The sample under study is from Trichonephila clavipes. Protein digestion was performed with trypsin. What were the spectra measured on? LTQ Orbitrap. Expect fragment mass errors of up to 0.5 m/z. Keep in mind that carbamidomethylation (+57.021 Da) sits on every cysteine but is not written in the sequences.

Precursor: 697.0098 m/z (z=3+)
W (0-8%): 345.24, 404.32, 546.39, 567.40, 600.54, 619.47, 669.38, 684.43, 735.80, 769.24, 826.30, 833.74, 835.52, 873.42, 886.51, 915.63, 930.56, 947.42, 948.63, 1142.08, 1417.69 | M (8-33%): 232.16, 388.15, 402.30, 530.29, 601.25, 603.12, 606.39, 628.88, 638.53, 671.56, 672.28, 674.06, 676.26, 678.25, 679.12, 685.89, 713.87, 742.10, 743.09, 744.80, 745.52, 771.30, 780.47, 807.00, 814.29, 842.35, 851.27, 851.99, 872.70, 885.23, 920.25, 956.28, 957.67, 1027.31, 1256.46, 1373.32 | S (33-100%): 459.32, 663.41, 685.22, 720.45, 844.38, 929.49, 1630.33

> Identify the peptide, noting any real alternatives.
{"GDSGAAAAAAAADGGRGGYGRPGR": "99%"}

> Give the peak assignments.
232.16 = y2 +GR, 603.12 = y12^2, 402.30 = y12^3, 638.53 = y13^2 +A, 674.06 = y14^2 +A, 1417.69 = y15 +A, 744.80 = y16^2 +A, 780.47 = y17^2 +A, 851.27 = y19^2 +AA, 915.63 = y21^2 +GA, 678.25 = y23^3 +DS, 388.15 = b5, 459.32 = b6 +A, 530.29 = b7 +A, 601.25 = b8 +A, 672.28 = b9 +A, 743.09 = b10 +A, 814.29 = b11 +A, 885.23 = b12 +A, 929.49 = b22^2, 735.80 = y16-18^2, 771.30 = y17-18^2, 807.00 = y18-18^2, 842.35 = y19-18^2

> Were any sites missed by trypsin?
The sequence shows 1: after R16.

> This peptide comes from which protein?
Major ampullate spidroin 3B variant 3 (MaSp3B3, A0A8X6WIM3), residues 1381 to 1404.

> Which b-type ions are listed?
b5, b6, b7, b8, b9, b10, b11, b12 and b22.

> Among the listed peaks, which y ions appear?
y2, y12, y13, y14, y15, y16, y17, y19, y21 and y23.